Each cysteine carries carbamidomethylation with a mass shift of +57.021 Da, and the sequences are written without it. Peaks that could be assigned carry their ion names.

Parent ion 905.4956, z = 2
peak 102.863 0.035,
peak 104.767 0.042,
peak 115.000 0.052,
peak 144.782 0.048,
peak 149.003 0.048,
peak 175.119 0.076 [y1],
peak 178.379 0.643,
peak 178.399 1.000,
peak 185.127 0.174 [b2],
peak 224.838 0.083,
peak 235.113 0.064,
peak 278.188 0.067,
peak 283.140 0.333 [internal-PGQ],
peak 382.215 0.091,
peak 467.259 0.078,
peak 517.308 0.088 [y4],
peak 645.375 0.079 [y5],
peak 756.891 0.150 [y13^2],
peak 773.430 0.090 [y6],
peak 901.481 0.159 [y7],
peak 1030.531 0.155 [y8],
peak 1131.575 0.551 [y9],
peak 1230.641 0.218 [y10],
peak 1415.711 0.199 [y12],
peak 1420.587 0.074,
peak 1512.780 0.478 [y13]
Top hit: IAIPGQVTEQQQLQTR
Posterior probability: 99%
Mods: none
Monoisotopic mass: 1808.9745 Da
Precursor mass error: +1.2 ppm
Explained intensity: 54%
From protein: Sialidase-2 (NEU2, Q9Y3R4)
Specificity: one end was not made by the enzyme
Stretches of unproven order: I1-A2, G5-Q6, L13-T15

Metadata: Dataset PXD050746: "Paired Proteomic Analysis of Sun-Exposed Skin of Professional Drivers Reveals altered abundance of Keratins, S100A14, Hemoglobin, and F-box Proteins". Sample: Homo sapiens. The sample: material: facial skin (microdermabrasion sample). Proteolysis: trypsin. The spectra come from Orbitrap Fusion Lumos, and fragmentation was by HCD.